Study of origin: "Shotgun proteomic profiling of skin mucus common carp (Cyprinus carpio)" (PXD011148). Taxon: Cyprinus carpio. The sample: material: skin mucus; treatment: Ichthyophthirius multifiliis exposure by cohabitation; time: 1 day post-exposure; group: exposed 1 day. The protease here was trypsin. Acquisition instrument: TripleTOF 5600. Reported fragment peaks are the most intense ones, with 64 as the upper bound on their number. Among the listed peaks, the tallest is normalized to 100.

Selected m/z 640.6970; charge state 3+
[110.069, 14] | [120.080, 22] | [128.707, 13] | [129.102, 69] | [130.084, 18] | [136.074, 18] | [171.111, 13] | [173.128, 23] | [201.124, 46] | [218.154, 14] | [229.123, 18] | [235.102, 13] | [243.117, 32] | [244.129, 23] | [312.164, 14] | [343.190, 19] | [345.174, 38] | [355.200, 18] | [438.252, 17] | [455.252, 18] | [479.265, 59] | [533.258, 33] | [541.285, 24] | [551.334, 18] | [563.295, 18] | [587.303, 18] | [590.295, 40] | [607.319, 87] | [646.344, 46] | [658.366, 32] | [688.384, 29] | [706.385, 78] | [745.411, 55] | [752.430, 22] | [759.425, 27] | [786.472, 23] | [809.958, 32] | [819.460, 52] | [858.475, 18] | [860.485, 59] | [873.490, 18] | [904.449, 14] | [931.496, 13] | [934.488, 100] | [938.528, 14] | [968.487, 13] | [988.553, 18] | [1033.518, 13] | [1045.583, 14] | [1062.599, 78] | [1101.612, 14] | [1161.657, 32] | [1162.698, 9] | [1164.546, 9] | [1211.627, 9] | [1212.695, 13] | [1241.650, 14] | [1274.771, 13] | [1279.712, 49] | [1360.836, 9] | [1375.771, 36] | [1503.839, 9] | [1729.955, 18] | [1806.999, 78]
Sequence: ISTDKTLVKDIVQNFAK
Match probability: 0.99
Chemical formula: C86H146N22O27
Error: -1.9 ppm
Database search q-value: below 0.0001
Stretches of unproven order: D4-K5, N14-K17
Matched peaks:
[110.069, 14] "unassigned" | [120.080, 22] "Imm-F" | [128.707, 13] "unassigned" | [129.102, 69] "y1-H2O" | [130.084, 18] "y1-NH3" | [136.074, 18] "unassigned" | [171.111, 13] "unassigned" | [173.128, 23] "a2" | [201.124, 46] "b2" | [218.154, 14] "unassigned" | [229.123, 18] "unassigned" | [235.102, 13] "unassigned" | [243.117, 32] "unassigned" | [244.129, 23] "int. DK" | [312.164, 14] "unassigned" | [343.190, 19] "unassigned" | [345.174, 38] "int. TDK" | [355.200, 18] "unassigned" | [438.252, 17] "unassigned" | [455.252, 18] "unassigned" | [479.265, 59] "y4" | [533.258, 33] "unassigned" | [541.285, 24] "unassigned" | [551.334, 18] "unassigned" | [563.295, 18] "unassigned" | [587.303, 18] "unassigned" | [590.295, 40] "y5-NH3" | [607.319, 87] "y5" | [646.344, 46] "b6" | [658.366, 32] "unassigned" | [688.384, 29] "unassigned" | [706.385, 78] "y6" | [745.411, 55] "unassigned" | [752.430, 22] "unassigned" | [759.425, 27] "b7" | [786.472, 23] "unassigned" | [809.958, 32] "y14^2" | [819.460, 52] "y7" | [858.475, 18] "unassigned" | [860.485, 59] "y15^2" | [873.490, 18] "unassigned" | [904.449, 14] "unassigned" | [931.496, 13] "unassigned" | [934.488, 100] "y8" | [938.528, 14] "unassigned" | [968.487, 13] "unassigned" | [988.553, 18] "unassigned" | [1033.518, 13] "unassigned" | [1045.583, 14] "y9-NH3" | [1062.599, 78] "y9" | [1101.612, 14] "b10" | [1161.657, 32] "y10" | [1162.698, 9] "unassigned" | [1164.546, 9] "unassigned" | [1211.627, 9] "unassigned" | [1212.695, 13] "unassigned" | [1241.650, 14] "unassigned" | [1274.771, 13] "y11" | [1279.712, 49] "unassigned" | [1360.836, 9] "unassigned" | [1375.771, 36] "y12" | [1503.839, 9] "unassigned" | [1729.955, 18] "unassigned" | [1806.999, 78] "y16"